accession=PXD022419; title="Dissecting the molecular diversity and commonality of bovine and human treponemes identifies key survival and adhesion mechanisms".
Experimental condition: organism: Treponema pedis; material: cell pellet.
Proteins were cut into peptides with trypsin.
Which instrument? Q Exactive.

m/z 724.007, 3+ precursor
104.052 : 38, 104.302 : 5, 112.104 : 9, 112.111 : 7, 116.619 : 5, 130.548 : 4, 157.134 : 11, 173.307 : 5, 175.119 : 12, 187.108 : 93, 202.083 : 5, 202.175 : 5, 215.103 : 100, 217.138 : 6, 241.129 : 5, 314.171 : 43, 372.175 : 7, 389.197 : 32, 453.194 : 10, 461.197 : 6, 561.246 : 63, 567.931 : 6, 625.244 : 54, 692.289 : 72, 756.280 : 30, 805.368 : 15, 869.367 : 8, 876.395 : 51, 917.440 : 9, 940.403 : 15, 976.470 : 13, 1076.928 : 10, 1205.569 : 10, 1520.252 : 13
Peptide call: DVVLNSGSEMVVAIMGDMM[Oxidation]R
Est. probability: 45%
Alternative assignments: DVVLNSGSEMVVAIMGDM[Oxidation]MR [45%]
The doubt is over which residue is modified.
Protein: Formate--tetrahydrofolate ligase (fhs, S6A2T9); Protein positions: 472-491
Peak identities (best match): 104.052 immonium M, 175.119 y1, 187.108 a2, 202.083 int NS, 215.103 b2, 314.171 b3, 389.197 y3-CH4SO, 453.194 y3, 561.246 y5-CH4SO, 625.244 y5, 692.289 y6-CH4SO, 756.280 y6, 805.368 y7-CH4SO, 869.367 y7, 940.403 y8